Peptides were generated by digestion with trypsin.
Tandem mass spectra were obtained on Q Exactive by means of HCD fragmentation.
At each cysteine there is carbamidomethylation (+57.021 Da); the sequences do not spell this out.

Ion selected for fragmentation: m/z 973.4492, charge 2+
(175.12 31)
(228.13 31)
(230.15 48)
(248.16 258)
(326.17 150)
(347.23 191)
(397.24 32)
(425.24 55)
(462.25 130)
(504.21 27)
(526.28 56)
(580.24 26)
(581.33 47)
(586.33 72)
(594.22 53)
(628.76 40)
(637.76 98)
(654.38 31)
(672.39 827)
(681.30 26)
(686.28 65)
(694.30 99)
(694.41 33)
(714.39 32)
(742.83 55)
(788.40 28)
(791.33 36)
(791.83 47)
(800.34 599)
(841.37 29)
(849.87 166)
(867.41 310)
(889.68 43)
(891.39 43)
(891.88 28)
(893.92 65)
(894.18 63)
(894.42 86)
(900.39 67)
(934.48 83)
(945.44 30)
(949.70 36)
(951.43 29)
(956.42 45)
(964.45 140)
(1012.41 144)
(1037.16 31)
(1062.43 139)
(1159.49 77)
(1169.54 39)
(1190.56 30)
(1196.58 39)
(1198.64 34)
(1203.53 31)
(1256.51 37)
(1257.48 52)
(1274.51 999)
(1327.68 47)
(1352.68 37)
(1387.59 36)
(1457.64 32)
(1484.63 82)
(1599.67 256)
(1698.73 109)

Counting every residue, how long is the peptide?
Length: 16 residues.

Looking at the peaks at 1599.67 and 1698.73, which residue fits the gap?
The spacing comes out at 99.06. That corresponds to valine (V), residue mass 99.07.

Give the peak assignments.
248.16: y2, 347.23: y3, 462.25: y4, 672.39: y6, 934.48: y8, 1196.58: y10, 1352.68: y11, 867.41: y14(2+), 594.22: b5, 1012.41: b8, 1159.49: b9, 580.24: b9(2+), 1274.51: b10, 637.76: b10(2+), 686.28: b11(2+), 1484.63: b12, 742.83: b12(2+), 1599.67: b13, 800.34: b13(2+), 1698.73: b14, 849.87: b14(2+), 900.39: b15(2+), 230.15: y2-H2O, 654.38: y6-H2O, 1257.48: b10-NH3, 628.76: b10-H2O(2+), 791.33: b13-H2O(2+), 791.83: b13-NH3(2+), 891.39: b15-H2O(2+), 891.88: b15-NH3(2+), 964.45: precursor-H2O(2+), 326.17: internal DPL, 425.24: internal PLDV, 526.28: internal PLDVT

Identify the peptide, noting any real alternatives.
PDHEDRFDFDPLDVTK 0.99

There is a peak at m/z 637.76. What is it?
Peak at m/z 637.76, assigned b10(2+): the first 10 residues (PDHEDRFDFD), charge 2+.

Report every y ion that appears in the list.
y2, y3, y4, y6, y8, y10, y11 and y14.

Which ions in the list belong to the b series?
b5, b8, b9, b10, b11, b12, b13, b14 and b15.

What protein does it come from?
Catalase (LOC104241039, A0A1U7Y628, Nicotiana sylvestris), residues 276 to 291; number of other genes with the same peptide: 7.